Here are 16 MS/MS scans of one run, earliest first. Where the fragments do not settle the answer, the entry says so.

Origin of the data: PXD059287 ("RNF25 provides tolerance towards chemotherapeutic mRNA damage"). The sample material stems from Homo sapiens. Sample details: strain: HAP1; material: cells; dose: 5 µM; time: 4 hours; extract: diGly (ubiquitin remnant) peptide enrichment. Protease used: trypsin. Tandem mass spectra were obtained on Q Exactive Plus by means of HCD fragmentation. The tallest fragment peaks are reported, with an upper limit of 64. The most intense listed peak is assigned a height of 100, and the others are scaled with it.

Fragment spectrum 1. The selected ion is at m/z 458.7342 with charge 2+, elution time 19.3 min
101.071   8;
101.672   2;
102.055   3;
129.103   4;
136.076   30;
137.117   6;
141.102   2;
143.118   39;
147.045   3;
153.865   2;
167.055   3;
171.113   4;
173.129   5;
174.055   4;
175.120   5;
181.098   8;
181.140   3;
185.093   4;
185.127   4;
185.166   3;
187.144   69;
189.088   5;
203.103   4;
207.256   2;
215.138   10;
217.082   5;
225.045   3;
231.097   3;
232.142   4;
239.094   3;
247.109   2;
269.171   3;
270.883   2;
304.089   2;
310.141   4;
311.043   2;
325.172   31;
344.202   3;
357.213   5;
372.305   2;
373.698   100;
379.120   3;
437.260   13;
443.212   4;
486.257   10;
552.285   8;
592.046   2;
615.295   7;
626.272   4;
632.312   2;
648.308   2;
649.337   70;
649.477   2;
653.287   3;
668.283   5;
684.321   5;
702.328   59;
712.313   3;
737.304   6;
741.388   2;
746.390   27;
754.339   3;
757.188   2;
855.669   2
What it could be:
* TLSEEATR(+10.01)	firm
Modifications: a heavy SILAC label on R8 | Explained intensity: 26% | Backbone bonds with an ion: 5 of 7
Matched peaks: 185.127 is y1, 357.213 is y3, 486.257 is y4, 615.295 is y5, 702.328 is y6, 215.138 is b2, 684.321 is y6-H2O, 187.144 is a2, 102.055 is E immonium

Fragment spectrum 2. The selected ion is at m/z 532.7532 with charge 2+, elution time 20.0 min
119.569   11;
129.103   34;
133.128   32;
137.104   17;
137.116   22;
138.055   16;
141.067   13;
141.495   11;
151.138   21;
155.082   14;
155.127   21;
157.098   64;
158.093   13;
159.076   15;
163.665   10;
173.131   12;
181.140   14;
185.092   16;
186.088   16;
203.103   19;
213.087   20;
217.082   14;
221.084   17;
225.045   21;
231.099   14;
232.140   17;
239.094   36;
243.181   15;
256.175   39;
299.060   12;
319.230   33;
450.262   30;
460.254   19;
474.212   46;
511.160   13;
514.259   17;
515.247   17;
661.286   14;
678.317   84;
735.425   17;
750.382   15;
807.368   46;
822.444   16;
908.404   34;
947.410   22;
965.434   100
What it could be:
* VGTEC[+125.0477]GNQK[+4.0251]	good
Matched peaks: 151.138 is y1, 450.262 is y4, 678.317 is y5, 807.368 is y6, 908.404 is y7, 965.434 is y8, 157.098 is b2, 133.128 is y1-H2O, 661.286 is y5-NH3, 947.410 is y8-H2O, 474.212 is y8-H2O++, 129.103 is a2, 141.067 is GT-H2O internal, 159.076 is GT internal, 203.103 is TE-CO internal, 213.087 is TE-H2O internal, 231.099 is TE internal

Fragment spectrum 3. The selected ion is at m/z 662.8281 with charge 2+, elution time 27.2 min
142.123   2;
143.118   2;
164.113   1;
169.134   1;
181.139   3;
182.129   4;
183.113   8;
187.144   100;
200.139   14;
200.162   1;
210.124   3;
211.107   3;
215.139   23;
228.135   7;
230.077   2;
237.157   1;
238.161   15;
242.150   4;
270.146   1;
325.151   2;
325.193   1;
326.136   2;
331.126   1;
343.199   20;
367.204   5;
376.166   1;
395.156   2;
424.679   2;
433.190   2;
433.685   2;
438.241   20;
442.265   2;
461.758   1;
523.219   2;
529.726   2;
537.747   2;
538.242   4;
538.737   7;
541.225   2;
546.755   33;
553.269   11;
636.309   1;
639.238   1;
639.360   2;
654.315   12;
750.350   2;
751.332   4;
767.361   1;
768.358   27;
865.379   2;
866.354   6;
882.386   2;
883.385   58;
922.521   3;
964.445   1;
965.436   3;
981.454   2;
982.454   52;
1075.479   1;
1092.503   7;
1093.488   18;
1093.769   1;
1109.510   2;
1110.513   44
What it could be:
* TIQVDNTDAEGR(+6.02)	firm
Modifications: a heavy SILAC label on R12 | Explained intensity: 88% | Backbone bonds with an ion: 10 of 11
Matched peaks: 181.139 is y1, 238.161 is y2, 367.204 is y3, 438.241 is y4, 553.269 is y5, 654.315 is y6, 768.358 is y7, 883.385 is y8, 982.454 is y9, 1110.513 is y10, 215.139 is b2, 343.199 is b3, 442.265 is b4, 164.113 is y1-NH3, 636.309 is y6-H2O, 750.350 is y7-H2O, 751.332 is y7-NH3, 376.166 is y7-NH3++, 865.379 is y8-H2O, 866.354 is y8-NH3, 433.190 is y8-H2O++, 433.685 is y8-NH3++, 964.445 is y9-H2O, 965.436 is y9-NH3, 1092.503 is y10-H2O, 1093.488 is y10-NH3, 546.755 is y10-H2O++, 187.144 is a2, 200.139 is QV-CO internal, 228.135 is QV internal, 230.077 is DN internal, 242.150 is IQ internal, 331.126 is DNT internal

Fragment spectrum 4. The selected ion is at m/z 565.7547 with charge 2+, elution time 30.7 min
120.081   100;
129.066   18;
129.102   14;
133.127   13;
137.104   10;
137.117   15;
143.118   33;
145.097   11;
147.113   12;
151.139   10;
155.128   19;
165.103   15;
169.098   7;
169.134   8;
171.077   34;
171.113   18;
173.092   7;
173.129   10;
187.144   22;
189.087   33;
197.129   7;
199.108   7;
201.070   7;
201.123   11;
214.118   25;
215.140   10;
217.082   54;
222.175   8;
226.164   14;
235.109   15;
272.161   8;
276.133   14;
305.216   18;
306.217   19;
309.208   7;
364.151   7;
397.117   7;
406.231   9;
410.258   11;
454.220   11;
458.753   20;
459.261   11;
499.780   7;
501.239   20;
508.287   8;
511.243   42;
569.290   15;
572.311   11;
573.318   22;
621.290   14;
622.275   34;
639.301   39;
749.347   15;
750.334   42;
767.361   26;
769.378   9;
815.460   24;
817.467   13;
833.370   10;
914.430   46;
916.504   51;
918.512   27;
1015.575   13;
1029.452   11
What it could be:
* TDFQQGC[+125.0477]AK[+8.0142]	good
Matched peaks: 155.128 is y1, 226.164 is y2, 454.220 is y3, 511.243 is y4, 639.301 is y5, 767.361 is y6, 914.430 is y7, 1029.452 is y8, 217.082 is b2, 364.151 is b3, 137.117 is y1-H2O, 622.275 is y5-NH3, 750.334 is y6-NH3, 189.087 is a2, 120.081 is F immonium

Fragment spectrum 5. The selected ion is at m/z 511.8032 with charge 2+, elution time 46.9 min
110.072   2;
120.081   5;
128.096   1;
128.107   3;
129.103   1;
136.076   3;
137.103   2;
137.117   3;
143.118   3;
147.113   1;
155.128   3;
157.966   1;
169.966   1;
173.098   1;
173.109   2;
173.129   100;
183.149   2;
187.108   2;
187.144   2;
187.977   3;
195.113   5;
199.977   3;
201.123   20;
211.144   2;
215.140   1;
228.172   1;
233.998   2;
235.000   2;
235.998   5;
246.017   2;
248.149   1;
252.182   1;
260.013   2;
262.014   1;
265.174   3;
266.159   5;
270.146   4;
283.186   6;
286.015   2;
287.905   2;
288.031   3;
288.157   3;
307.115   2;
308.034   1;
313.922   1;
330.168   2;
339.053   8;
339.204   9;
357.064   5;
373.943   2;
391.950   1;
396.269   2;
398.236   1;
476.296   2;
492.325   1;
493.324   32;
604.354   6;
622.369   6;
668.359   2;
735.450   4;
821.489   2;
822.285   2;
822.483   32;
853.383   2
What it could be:
* SISLEPLQK(+8.01)	firm
Modifications: a heavy SILAC label on K9 | Explained intensity: 71% | Backbone bonds with an ion: 7 of 8
Matched peaks: 155.128 is y1, 283.186 is y2, 396.269 is y3, 493.324 is y4, 622.369 is y5, 735.450 is y6, 822.483 is y7, 201.123 is b2, 288.157 is b3, 137.117 is y1-H2O, 265.174 is y2-H2O, 266.159 is y2-NH3, 476.296 is y4-NH3, 604.354 is y5-H2O, 270.146 is b3-H2O, 173.129 is a2, 183.149 is PL-CO internal, 211.144 is PL internal, 330.168 is SLE internal, 339.204 is PLQ internal

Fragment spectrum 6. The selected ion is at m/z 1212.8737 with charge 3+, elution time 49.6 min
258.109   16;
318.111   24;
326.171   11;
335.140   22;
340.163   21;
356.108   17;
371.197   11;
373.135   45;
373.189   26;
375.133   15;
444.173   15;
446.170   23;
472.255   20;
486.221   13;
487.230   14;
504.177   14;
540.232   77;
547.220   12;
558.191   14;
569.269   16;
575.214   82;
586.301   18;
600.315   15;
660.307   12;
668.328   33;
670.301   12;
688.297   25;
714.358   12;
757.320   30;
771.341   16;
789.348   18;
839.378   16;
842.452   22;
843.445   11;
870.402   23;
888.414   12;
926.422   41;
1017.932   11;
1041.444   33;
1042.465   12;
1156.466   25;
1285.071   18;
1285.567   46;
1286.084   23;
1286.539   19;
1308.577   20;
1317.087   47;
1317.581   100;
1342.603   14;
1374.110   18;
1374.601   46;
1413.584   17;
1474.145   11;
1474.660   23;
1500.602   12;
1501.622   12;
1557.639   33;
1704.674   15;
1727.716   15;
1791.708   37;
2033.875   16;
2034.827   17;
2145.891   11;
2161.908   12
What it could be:
* AMDQEITVNPQFVQK(+114.04)SM(+15.99)GSQEDDSGNKPSSYS as its M+2 isotope	good
Modifications: a diglycine remnant of ubiquitin on K15 and oxidation on M17 | Explained intensity: 79% | Backbone bonds with an ion: 20 of 31
Matched peaks: 540.232 is y5, 668.328 is y6, 839.378 is y8, 926.422 is y9, 1041.444 is y10, 1156.466 is y11, 1413.584 is y13, 1500.602 is y14, 1557.639 is y15, 1704.674 is y16, 1791.708 is y17, 2033.875 is y18, 2161.908 is y19, 1317.087 is y23++, 1374.110 is y24++, 1474.145 is y26++, 318.111 is b3, 446.170 is b4, 575.214 is b5, 688.297 is b6, 789.348 is b7, 888.414 is b8, 1285.071 is y23-CH4SO++, 1308.577 is y23-NH3++, 558.191 is b5-NH3, 771.341 is b7-H2O, 870.402 is b8-H2O, 547.220 is a5, 660.307 is a6, 258.109 is QE internal, 340.163 is NPQ internal, 371.197 is QEI internal, 373.135 is DQE internal, 373.189 is PQF internal, 375.133 is MDQ internal, 472.255 is PQFV internal, 486.221 is DQEI internal, 487.230 is NPQF internal, 504.177 is MDQE internal, 600.315 is PQFVQ internal, 842.452 is PQFVQK(+114.04) internal, 1285.567 is y23-CH4SO++ iso1, 1317.581 is y23++ iso1, 1374.601 is y24++ iso1

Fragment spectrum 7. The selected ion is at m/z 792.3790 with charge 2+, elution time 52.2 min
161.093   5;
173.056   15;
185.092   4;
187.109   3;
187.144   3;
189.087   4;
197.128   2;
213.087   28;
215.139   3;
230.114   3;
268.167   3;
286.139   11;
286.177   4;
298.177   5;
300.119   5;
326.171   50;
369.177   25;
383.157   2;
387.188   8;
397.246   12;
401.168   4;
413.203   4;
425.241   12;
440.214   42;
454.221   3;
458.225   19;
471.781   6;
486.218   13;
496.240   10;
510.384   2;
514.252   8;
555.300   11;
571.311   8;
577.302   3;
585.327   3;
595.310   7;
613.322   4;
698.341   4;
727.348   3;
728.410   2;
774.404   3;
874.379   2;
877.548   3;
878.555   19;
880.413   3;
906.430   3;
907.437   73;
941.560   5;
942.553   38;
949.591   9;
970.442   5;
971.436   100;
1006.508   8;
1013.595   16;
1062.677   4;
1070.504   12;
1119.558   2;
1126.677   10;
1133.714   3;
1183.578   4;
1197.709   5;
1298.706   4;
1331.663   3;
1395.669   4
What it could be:
* TSPDLVPM(+15.99)GDWTSR(+6.02)	firm
Modifications: oxidation on M8 and a heavy SILAC label on R14 | Explained intensity: 53% | Backbone bonds with an ion: 9 of 13
Matched peaks: 268.167 is y2, 555.300 is y4, 727.348 is y6, 874.379 is y7, 971.436 is y8, 486.218 is y8++, 1070.504 is y9, 1183.578 is y10, 1395.669 is y12, 698.341 is y12++, 189.087 is b2, 286.139 is b3, 401.168 is b4, 514.252 is b5, 613.322 is b6, 907.437 is y8-CH4SO, 454.221 is y8-CH4SO++, 1006.508 is y9-CH4SO, 1331.663 is y12-CH4SO, 383.157 is b4-H2O, 496.240 is b5-H2O, 595.310 is b6-H2O, 161.093 is a2, 585.327 is a6, 300.119 is SPD internal, 326.171 is PDL internal, 413.203 is SPDL internal, 425.241 is PDLV internal

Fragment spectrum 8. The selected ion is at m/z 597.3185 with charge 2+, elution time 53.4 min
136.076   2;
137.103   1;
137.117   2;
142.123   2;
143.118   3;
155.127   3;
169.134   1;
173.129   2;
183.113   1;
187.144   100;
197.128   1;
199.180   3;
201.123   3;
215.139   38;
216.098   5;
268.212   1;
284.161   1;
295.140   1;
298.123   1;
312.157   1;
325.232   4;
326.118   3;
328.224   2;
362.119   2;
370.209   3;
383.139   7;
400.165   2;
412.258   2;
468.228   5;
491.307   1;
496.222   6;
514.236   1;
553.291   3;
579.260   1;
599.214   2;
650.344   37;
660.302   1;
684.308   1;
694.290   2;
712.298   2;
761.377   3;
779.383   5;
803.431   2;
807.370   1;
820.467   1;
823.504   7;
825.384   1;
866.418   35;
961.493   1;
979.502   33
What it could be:
* TLISEPC[+125.0477]GIK[+8.0142]	good
Matched peaks: 155.127 is y1, 268.212 is y2, 325.232 is y3, 553.291 is y4, 650.344 is y5, 779.383 is y6, 866.418 is y7, 979.502 is y8, 215.139 is b2, 328.224 is b3, 137.117 is y1-H2O, 761.377 is y6-H2O, 961.493 is y8-H2O, 197.128 is b2-H2O, 187.144 is a2, 173.129 is IS-CO internal, 183.113 is IS-H2O internal, 201.123 is IS internal, 298.123 is PC[+125.0477]-CO internal, 326.118 is PC[+125.0477] internal, 383.139 is PC[+125.0477]G internal, 496.222 is PC[+125.0477]GI internal

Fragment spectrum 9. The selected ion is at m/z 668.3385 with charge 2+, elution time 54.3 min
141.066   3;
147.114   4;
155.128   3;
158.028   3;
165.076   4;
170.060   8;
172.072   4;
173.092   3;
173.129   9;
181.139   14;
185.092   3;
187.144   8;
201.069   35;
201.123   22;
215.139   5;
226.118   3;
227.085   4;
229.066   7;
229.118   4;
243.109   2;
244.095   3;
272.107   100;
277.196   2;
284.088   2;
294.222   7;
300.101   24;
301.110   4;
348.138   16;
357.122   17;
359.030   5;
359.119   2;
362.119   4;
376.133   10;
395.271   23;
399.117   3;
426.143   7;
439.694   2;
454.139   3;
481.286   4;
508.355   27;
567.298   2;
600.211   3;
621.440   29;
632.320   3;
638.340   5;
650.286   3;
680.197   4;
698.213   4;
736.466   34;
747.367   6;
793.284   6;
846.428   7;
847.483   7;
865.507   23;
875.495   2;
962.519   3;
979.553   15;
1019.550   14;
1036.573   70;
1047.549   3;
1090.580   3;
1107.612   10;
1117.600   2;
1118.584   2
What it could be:
* C[+125.0477]AGNEDIITLR[+6.0201]	good
Matched peaks: 181.139 is y1, 294.222 is y2, 395.271 is y3, 508.355 is y4, 621.440 is y5, 736.466 is y6, 865.507 is y7, 979.553 is y8, 1036.573 is y9, 1107.612 is y10, 300.101 is b2, 357.122 is b3, 600.211 is b5, 277.196 is y2-NH3, 962.519 is y8-NH3, 1019.550 is y9-NH3, 1090.580 is y10-NH3, 454.139 is b4-NH3, 698.213 is b6-NH3, 201.069 is a1, 272.107 is a2, 172.072 is GN internal, 187.144 is IT-CO internal, 201.123 is DI-CO internal, 215.139 is IT internal, 229.118 is DI internal, 243.109 is AGN internal, 244.095 is NE internal, 359.119 is NED internal

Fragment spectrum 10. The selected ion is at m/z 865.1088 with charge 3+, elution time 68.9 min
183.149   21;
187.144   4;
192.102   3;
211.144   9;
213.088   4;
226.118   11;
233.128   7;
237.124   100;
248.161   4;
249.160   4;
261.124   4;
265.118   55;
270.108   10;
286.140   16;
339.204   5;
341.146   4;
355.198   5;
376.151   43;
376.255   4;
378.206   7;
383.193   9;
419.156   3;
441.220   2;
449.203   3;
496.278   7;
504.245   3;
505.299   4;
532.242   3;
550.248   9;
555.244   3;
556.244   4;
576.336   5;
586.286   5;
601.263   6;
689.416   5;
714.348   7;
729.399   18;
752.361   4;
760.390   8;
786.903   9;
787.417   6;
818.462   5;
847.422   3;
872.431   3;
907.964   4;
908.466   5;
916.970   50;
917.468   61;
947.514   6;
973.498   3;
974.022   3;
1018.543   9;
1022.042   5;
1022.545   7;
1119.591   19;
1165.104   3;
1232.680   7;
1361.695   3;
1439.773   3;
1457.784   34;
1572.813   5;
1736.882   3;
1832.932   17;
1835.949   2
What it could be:
* TYLGDPIPYDPQITAEELAEKTK as its M+1 isotope	firm
Modifications: none | Explained intensity: 90% | Backbone bonds with an ion: 16 of 22
Matched peaks: 248.161 is y2, 376.255 is y3, 505.299 is y4, 576.336 is y5, 689.416 is y6, 818.462 is y7, 947.514 is y8, 1018.543 is y9, 1119.591 is y10, 1232.680 is y11, 1457.784 is y13, 729.399 is y13++, 1572.813 is y14, 786.903 is y14++, 1832.932 is y16, 916.970 is y16++, 1022.042 is y18++, 265.118 is b2, 378.206 is b3, 550.248 is b5, 760.390 is b7, 1439.773 is y13-H2O, 907.964 is y16-H2O++, 532.242 is b5-H2O, 237.124 is a2, 183.149 is PI-CO internal, 211.144 is PI internal, 213.088 is DP internal, 226.118 is PQ internal, 233.128 is PY-CO internal, 261.124 is PY internal, 270.108 is GDP internal, 286.140 is LGD internal, 339.204 is PQI internal, 341.146 is DPQ internal, 376.151 is PYD internal, 383.193 is LGDP internal, 449.203 is YLGD internal, 586.286 is PIPYD internal, 601.263 is PYDPQ internal, 714.348 is PYDPQI internal, 908.466 is y16-H2O++ iso1, 917.468 is y16++ iso1, 1022.545 is y18++ iso1

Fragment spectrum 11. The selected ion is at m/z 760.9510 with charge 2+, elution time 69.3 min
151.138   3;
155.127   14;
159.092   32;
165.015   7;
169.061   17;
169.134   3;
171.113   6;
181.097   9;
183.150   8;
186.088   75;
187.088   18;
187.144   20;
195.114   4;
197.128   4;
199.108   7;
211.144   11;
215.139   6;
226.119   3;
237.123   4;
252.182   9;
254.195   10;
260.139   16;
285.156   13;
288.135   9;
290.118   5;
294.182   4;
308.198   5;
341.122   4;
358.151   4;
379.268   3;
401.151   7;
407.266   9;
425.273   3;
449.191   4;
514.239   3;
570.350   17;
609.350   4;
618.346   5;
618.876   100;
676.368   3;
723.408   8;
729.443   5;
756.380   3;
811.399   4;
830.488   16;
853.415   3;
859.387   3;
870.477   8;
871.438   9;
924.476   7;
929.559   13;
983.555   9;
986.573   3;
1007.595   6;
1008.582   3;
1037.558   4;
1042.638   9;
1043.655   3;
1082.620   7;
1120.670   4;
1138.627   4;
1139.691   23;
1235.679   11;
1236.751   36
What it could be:
* GQVPPLVTTNFLVK(+8.01)	firm
Modifications: a heavy SILAC label on K14 | Explained intensity: 58% | Backbone bonds with an ion: 9 of 13
Matched peaks: 155.127 is y1, 254.195 is y2, 729.443 is y6, 830.488 is y7, 929.559 is y8, 1042.638 is y9, 1139.691 is y10, 570.350 is y10++, 1236.751 is y11, 618.876 is y11++, 186.088 is b2, 285.156 is b3, 169.061 is b2-NH3, 169.134 is VP-CO internal, 183.150 is PL-CO internal, 195.114 is PP internal, 197.128 is VP internal, 211.144 is PL internal, 294.182 is VPP internal, 308.198 is PPL internal, 407.266 is VPPL internal

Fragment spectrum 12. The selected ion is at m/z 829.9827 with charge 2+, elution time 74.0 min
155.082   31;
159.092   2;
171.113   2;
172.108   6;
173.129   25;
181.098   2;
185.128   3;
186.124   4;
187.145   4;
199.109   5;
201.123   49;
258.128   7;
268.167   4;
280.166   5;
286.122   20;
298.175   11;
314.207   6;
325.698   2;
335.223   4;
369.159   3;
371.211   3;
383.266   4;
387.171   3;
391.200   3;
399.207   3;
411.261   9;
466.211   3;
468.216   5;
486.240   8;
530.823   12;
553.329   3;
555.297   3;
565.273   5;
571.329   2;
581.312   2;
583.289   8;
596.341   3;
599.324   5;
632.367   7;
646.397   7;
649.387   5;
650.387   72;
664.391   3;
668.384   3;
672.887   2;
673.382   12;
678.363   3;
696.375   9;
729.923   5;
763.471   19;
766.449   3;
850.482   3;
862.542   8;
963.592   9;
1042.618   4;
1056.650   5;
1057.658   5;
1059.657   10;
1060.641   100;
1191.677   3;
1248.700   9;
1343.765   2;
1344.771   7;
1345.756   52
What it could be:
* TVIPGMPTVIPPGLTR(+10.01)	firm
Modifications: a heavy SILAC label on R16 | Explained intensity: 81% | Backbone bonds with an ion: 11 of 15
Matched peaks: 185.128 is y1, 553.329 is y5, 650.387 is y6, 763.471 is y7, 862.542 is y8, 963.592 is y9, 1060.641 is y10, 530.823 is y10++, 1191.677 is y11, 596.341 is y11++, 1248.700 is y12, 1345.756 is y13, 673.382 is y13++, 729.923 is y14++, 201.123 is b2, 314.207 is b3, 411.261 is b4, 599.324 is b6, 696.375 is b7, 268.167 is y2-H2O, 581.312 is b6-H2O, 678.363 is b7-H2O, 173.129 is a2, 383.266 is a4, 571.329 is a6, 668.384 is a7, 155.082 is PG internal, 171.113 is GL internal, 181.098 is PT-H2O internal, 199.109 is PT internal, 280.166 is PTV-H2O internal, 286.122 is PGM internal, 298.175 is PTV internal, 387.171 is GMPT internal, 399.207 is IPGM internal, 583.289 is PGMPTV internal

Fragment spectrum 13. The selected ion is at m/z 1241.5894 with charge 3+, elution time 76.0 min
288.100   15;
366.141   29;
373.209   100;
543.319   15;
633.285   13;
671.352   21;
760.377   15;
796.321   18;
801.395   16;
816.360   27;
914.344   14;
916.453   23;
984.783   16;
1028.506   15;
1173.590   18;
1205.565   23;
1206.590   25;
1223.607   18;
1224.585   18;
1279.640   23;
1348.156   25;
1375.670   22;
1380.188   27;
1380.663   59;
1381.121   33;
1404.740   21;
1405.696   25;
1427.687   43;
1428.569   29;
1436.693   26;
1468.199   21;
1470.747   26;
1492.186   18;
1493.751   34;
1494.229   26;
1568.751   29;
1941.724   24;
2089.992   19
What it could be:
* C[+125.0477]SEGSFLLTTFPRPVTVEPM[+15.9949]DQLDDEEGLPEK as its M+2 isotope	tentative
Matched peaks: 373.209 is y3, 543.319 is y5, 801.395 is y7, 816.360 is y14++, 1205.565 is y21++, 1436.693 is y25++, 2089.992 is b18, 1427.687 is y25-H2O++, 288.100 is a2

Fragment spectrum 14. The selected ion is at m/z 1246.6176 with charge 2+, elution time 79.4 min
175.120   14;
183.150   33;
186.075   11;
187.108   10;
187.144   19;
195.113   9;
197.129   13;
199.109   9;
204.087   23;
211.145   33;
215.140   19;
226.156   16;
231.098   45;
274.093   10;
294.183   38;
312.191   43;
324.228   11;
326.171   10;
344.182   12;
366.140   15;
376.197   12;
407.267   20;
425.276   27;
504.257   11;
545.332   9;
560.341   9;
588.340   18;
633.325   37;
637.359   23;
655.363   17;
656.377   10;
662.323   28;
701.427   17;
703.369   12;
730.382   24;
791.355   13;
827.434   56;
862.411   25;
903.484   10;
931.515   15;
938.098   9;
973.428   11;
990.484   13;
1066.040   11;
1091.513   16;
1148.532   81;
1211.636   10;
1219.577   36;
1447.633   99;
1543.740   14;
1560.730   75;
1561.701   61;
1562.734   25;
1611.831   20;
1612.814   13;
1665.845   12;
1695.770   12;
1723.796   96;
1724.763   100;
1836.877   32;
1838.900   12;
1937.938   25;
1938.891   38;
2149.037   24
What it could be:
* TELPLTLYLC[+125.0477]AGTQAESAQSNR as its M+1 isotope	good
Matched peaks: 175.120 is y1, 376.197 is y3, 504.257 is y4, 662.323 is y6, 791.355 is y7, 862.411 is y8, 990.484 is y9, 1091.513 is y10, 1148.532 is y11, 1219.577 is y12, 1447.633 is y13, 1560.730 is y14, 1723.796 is y15, 1836.877 is y16, 1937.938 is y17, 231.098 is b2, 344.182 is b3, 655.363 is b6, 931.515 is b8, 973.428 is y9-NH3, 326.171 is b3-H2O, 637.359 is b6-H2O, 1611.831 is b14-H2O, 1612.814 is b14-NH3, 183.150 is LP-CO internal, 187.144 is LT-CO internal, 197.129 is LT-H2O internal, 211.145 is LP internal, 215.140 is LT internal, 294.183 is PLT-H2O internal, 312.191 is PLT internal, 324.228 is LPL internal, 425.276 is LPLT internal, 588.340 is PLTLY internal, 701.427 is PLTLYL internal

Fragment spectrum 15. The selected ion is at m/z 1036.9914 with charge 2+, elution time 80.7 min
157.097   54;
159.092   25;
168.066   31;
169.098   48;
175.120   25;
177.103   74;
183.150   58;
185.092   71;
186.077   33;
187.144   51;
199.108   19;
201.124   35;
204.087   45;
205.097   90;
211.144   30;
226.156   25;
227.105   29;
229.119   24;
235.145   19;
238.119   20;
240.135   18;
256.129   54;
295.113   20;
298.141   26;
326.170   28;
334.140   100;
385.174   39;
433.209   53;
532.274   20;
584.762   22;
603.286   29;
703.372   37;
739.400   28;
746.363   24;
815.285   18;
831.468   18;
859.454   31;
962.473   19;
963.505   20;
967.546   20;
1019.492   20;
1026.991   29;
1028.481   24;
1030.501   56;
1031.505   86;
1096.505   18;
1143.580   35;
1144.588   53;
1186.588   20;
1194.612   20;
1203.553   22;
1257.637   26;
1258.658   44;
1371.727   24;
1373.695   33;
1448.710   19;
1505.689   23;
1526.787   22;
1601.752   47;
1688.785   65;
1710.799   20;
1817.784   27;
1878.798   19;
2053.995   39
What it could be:
* SPAESC[+125.0477]DLLGDIQTC[+125.0477]IR as its M+2 isotope	fair
Matched peaks: 175.120 is y1, 1030.501 is y8, 1143.580 is y9, 185.092 is b2, 256.129 is b3, 385.174 is b4, 815.285 is b7, 238.119 is b3-H2O, 1878.798 is b16-H2O, 157.097 is a2, 1026.991 is p-H2O++, 1031.505 is y8 iso1, 1144.588 is y9 iso1

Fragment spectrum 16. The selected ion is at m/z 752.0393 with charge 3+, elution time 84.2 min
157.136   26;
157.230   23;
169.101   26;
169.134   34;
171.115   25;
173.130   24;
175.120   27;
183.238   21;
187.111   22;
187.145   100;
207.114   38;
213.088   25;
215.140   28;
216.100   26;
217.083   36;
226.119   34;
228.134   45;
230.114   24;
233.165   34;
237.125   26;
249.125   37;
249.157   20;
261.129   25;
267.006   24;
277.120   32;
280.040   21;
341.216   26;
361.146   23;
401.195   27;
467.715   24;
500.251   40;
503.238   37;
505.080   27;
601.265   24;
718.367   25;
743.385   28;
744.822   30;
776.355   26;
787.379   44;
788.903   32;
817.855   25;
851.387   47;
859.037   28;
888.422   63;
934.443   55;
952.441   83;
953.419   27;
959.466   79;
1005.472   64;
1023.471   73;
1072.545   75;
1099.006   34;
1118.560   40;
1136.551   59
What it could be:
* TQGNVFATDAILATLM[+15.9949]SC[+125.0477]TR	good
Matched peaks: 175.120 is y1, 851.387 is y6, 952.441 is y7, 1023.471 is y8, 1136.551 is y9, 230.114 is b2, 500.251 is b5, 718.367 is b7, 934.443 is b9, 1005.472 is b10, 1118.560 is b11, 361.146 is y5-NH3++, 467.715 is y7-H2O++, 959.466 is y8-CH4SO, 503.238 is y8-H2O++, 213.088 is b2-NH3